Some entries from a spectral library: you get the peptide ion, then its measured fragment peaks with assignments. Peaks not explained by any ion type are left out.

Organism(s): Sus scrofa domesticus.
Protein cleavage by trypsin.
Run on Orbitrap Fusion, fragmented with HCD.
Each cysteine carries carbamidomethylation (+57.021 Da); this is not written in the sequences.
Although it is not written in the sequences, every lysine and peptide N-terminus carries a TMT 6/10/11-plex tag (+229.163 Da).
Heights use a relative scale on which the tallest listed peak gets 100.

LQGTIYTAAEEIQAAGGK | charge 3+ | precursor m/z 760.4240
136.075 | 33 (imm Y)
173.091 | 7 (int(TA))
200.103 | 10 (int(QA))
201.087 | 20 (int(AE))
230.170 | 50 (cleaved tag)
241.082 | 10 (int(EE-H2O))
259.092 | 18 (int(EE))
315.259 | 8 (a1)
330.129 | 11 (int(AEE))
343.254 | 14 (b1)
376.275 | 34 (y1)
433.298 | 28 (y2)
471.312 | 9 (b2)
490.318 | 100 (y3)
561.356 | 90 (y4)
611.371 | 8 (b4-H2O)
629.382 | 39 (b4)
632.393 | 59 (y5)
714.471 | 7 (a5)
724.455 | 7 (b5-H2O)
742.465 | 78 (b5)
905.528 | 35 (b6)
988.568 | 12 (b7-H2O)
1006.573 | 19 (b7)
1059.598 | 8 (b8-H2O)
1077.613 | 18 (b8)
1148.648 | 19 (b9)
Reliability: high, 99%

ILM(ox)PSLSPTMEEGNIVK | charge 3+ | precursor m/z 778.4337
230.170 | 66 (cleaved tag)
315.260 | 8 (a1)
343.254 | 21 (b1)
376.276 | 100 (y1)
456.339 | 21 (b2)
459.190 | 8 (int(PTME))
475.344 | 76 (y2)
539.375 | 11 (b3-CH4SO)
588.428 | 18 (y3)
603.374 | 35 (b3)
702.471 | 8 (y4)
742.465 | 6 (y5-NH3)
759.492 | 21 (y5)
787.456 | 11 (b5)
836.546 | 7 (b6-CH4SO)
872.545 | 8 (a6)
888.534 | 10 (y6)
900.540 | 17 (b6)
923.576 | 12 (b7-CH4SO)
969.564 | 7 (b7-H2O)
987.573 | 32 (b7)
1017.577 | 6 (y7)
Reliability: high, 99%

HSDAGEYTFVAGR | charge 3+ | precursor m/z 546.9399
102.055 | 21 (imm E)
110.071 | 27 (imm H)
120.081 | 34 (imm F)
136.076 | 100 (imm Y)
158.092 | 17 (y1-NH3)
175.119 | 40 (y1)
184.118 | 8 (b1 2+)
187.071 | 9 (int(DA))
215.113 | 13 (y2-NH3)
219.149 | 14 (int(FV-CO))
221.128 | 17 (int(TF-CO))
227.634 | 7 (b2 2+)
230.170 | 81 (cleaved tag)
232.140 | 11 (y2)
237.123 | 10 (int(YT-CO))
247.107 | 12 (int(YT-H2O))
247.144 | 5 (int(FV))
249.123 | 11 (int(TF))
265.118 | 9 (int(YT))
276.142 | 13 (b3-H2O 2+)
285.147 | 70 (b3 2+)
303.177 | 38 (y3)
320.666 | 21 (b4 2+)
339.234 | 8 (a1)
340.171 | 7 (b5-H2O 2+)
348.192 | 5 (int(TFV))
349.177 | 48 (b5 2+)
367.229 | 31 (b1)
402.246 | 59 (y4)
413.698 | 21 (b6 2+)
454.261 | 11 (b2)
549.314 | 66 (y5)
569.287 | 65 (b3)
640.325 | 26 (b4)
650.361 | 65 (y6)
697.345 | 49 (b5)
795.412 | 6 (y7-H2O)
798.393 | 28 (a6)
813.424 | 34 (y7)
826.388 | 70 (b6)
989.450 | 7 (b7)
999.489 | 6 (y9)
1072.486 | 7 (b8-H2O)
Reliability: high, 99%

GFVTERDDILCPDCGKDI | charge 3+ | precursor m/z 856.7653
120.081 | 11 (imm F)
133.043 | 8 (imm C(cam))
230.170 | 82 (cleaved tag)
287.191 | 12 (b1)
406.265 | 9 (a2)
434.259 | 14 (b2)
460.263 | 21 (b6 2+)
517.776 | 100 (b7 2+)
533.328 | 17 (b3)
575.290 | 61 (b8 2+)
604.385 | 7 (y3)
631.832 | 6 (b9 2+)
632.334 | 6 (b9 2+ M+1)
634.374 | 13 (b4)
661.407 | 15 (y4)
690.342 | 7 (int(DCGK))
763.415 | 18 (b5)
768.387 | 12 (b11 2+)
804.407 | 5 (y5-NH3)
821.435 | 35 (y5)
851.089 | 9 (precursor-NH3 3+)
874.426 | 19 (b13 2+)
902.416 | 8 (int(PDCGKD))
902.497 | 6 (b6-NH3)
936.462 | 8 (y6)
1033.513 | 39 (y7)
1132.539 | 19 (b8-NH3)
1193.542 | 9 (y8)
1534.741 | 7 (y11)
Reliability: high, 99%